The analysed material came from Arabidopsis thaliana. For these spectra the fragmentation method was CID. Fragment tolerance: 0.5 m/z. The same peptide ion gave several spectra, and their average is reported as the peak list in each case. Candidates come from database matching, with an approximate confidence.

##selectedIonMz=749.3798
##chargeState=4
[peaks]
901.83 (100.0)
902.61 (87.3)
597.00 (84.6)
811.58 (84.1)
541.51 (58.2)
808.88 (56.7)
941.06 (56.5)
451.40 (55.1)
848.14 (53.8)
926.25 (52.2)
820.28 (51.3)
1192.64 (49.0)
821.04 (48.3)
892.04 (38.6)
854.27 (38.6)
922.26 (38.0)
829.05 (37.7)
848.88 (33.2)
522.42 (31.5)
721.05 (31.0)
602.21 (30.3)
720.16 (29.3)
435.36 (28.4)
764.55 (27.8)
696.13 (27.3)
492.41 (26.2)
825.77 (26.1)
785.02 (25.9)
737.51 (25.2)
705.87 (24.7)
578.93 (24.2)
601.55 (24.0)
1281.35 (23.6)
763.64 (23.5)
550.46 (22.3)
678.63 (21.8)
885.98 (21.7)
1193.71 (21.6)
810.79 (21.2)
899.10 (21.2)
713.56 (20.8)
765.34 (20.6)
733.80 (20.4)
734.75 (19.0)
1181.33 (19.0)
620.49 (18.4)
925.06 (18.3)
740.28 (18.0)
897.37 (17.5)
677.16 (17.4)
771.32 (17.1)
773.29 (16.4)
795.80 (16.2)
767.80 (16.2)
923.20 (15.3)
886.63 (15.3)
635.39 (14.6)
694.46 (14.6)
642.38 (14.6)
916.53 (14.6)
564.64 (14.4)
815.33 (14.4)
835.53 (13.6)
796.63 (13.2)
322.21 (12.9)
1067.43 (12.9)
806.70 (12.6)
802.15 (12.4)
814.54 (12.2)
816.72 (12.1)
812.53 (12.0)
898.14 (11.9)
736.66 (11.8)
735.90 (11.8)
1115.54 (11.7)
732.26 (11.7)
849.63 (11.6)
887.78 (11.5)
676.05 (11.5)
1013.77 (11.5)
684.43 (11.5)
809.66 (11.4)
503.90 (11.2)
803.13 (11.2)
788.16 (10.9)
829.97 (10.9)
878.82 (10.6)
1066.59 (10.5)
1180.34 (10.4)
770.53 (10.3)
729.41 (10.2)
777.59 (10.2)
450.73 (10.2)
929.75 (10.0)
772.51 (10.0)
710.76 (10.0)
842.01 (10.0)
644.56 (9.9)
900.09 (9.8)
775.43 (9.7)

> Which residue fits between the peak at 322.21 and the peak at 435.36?
That is a gap of 113.15, so it matches leucine or isoleucine (L/I) (residue mass 113.08).

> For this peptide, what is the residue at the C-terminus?
R (arginine).

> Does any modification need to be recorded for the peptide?
Yes, the peptide is modified: an iTRAQ 8-plex tag on the N-terminus and carbamidomethylation on C16.

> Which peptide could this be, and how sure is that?
(+304.21)-YHEETGVTFASLYPGC(+57.02)IATTGLFR [99%]

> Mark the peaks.
| m/z | ion |
|---|---|
| 322.21 | y2 |
| 435.36 | y3 |
| 492.41 | y4 |
| 597.00 | y11 2+ |
| 678.63 | y12 2+ |
| 694.46 | y6 |
| 811.58 | b12-H2O 2+ |
| 820.28 | b12 2+ |
| 901.83 | b13 2+ |
| 1066.59 | y20 2+ |
| 1115.54 | b17 2+ |
| 1192.64 | y11 |
| 1193.71 | y11 isotope |

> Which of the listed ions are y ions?
y2, y3, y4, y6, y11, y12 and y20.

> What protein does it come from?
Protochlorophyllide reductase C, chloroplastic (PORC, O48741), residues 294 to 317.